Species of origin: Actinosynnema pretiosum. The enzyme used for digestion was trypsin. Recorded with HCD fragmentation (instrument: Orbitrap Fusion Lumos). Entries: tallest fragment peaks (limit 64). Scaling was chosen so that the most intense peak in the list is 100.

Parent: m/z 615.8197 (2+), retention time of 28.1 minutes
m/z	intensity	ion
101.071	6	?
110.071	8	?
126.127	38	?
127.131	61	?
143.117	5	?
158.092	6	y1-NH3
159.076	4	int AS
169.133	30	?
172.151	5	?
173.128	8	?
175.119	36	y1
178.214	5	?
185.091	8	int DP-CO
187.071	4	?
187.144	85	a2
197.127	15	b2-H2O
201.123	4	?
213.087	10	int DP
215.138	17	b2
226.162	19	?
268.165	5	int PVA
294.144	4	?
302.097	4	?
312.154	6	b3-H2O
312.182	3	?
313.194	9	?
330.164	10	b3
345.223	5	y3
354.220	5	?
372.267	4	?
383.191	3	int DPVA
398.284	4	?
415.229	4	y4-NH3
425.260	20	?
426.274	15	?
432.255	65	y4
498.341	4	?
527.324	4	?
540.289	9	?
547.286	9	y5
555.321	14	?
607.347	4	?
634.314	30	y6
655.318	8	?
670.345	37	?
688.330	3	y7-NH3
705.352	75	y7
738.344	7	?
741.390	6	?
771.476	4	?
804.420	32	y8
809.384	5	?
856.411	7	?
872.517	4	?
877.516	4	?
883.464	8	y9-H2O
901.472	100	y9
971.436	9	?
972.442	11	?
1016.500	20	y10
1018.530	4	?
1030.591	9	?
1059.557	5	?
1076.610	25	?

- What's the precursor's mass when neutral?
  Mass (neutral) 1229.625 Da, computed as (m/z − 1.00728) × 2.

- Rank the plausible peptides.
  {"TLDPVASDSGLR": 0.99}